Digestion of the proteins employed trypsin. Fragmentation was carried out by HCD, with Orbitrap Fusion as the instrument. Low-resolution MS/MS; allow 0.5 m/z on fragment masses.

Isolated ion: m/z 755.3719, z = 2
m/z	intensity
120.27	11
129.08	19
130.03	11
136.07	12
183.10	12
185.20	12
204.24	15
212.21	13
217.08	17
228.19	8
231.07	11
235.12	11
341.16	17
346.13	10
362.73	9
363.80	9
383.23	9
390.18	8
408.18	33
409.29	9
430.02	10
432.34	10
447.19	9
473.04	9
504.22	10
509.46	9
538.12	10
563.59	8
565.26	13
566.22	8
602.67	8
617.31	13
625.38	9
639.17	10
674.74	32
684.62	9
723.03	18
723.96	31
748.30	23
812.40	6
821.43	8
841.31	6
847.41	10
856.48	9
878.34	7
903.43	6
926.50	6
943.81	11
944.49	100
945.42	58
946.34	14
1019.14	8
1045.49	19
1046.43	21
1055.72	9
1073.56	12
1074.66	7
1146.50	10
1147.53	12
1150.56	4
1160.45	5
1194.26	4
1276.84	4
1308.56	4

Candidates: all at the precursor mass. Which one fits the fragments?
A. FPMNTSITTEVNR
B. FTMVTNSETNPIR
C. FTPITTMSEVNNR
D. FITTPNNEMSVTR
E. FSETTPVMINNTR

Choice E, FSETTPVMINNTR.

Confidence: firm, 99%
Fragment matches: b2-H2O 217.08, b2 235.12, b3-H2O 346.13, y3 390.18, b4-H2O 447.19, y4 504.22, b5 566.22, y5 617.31, y6 748.30, y7 847.41, y8-H2O 926.50, y8 944.49, y8 isotope 945.42, y9 1045.49, y10 1146.50